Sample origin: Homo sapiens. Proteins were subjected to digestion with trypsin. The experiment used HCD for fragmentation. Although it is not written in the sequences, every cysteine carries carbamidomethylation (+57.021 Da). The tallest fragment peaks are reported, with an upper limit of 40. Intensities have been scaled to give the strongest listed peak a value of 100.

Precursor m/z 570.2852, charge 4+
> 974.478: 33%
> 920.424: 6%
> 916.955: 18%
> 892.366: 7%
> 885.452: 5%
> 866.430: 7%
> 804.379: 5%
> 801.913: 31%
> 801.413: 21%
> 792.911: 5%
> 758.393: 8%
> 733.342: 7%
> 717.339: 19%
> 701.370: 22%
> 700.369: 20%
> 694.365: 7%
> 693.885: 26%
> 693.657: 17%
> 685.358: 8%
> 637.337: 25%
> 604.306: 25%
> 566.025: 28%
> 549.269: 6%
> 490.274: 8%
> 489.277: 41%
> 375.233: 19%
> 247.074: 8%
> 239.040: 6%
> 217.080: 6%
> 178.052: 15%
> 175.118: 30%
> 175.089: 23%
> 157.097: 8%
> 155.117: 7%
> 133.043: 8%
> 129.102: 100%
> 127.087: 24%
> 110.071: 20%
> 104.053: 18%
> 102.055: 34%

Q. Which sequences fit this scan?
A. {"KAMDTESELGRQKAEN(deam)NSLR": 0.85, "KAMDTESELGRQKAENN(deam)SLR": 0.15}
Too few site-determining ions to place the modification firmly.

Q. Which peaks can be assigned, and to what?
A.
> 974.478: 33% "y17^2+"
> 920.424: 6% "unknown"
> 916.955: 18% "y16^2+"
> 892.366: 7% "b8"
> 885.452: 5% "unknown"
> 866.430: 7% "y15^2+"
> 804.379: 5% "y7"
> 801.913: 31% "y14^2+"
> 801.413: 21% "unknown"
> 792.911: 5% "y14-H2O^2+"
> 758.393: 8% "y13^2+"
> 733.342: 7% "y6"
> 717.339: 19% "y19^3+"
> 701.370: 22% "unknown"
> 700.369: 20% "unknown"
> 694.365: 7% "unknown"
> 693.885: 26% "y12^2+"
> 693.657: 17% "y18^3+"
> 685.358: 8% "y12-NH3^2+"
> 637.337: 25% "y11^2+"
> 604.306: 25% "y5"
> 566.025: 28% "parent-NH3^4+"
> 549.269: 6% "unknown"
> 490.274: 8% "unknown"
> 489.277: 41% "y4"
> 375.233: 19% "y3"
> 247.074: 8% "MD internal"
> 239.040: 6% "unknown"
> 217.080: 6% "DT internal"
> 178.052: 15% "unknown"
> 175.118: 30% "y1"
> 175.089: 23% "unknown"
> 157.097: 8% "unknown"
> 155.117: 7% "unknown"
> 133.043: 8% "unknown"
> 129.102: 100% "unknown"
> 127.087: 24% "unknown"
> 110.071: 20% "unknown"
> 104.053: 18% "imm M"
> 102.055: 34% "imm E"

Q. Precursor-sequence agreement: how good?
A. Against the calculated m/z of 570.2828, the error is +4.3 ppm.

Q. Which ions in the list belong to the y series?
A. y1, y3, y4, y5, y6, y7, y11, y12, y13, y14, y15, y16, y17, y18 and y19.

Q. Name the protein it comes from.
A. Testis-specific gene 10 protein (TSGA10, Q9BZW7), residues 185 to 204.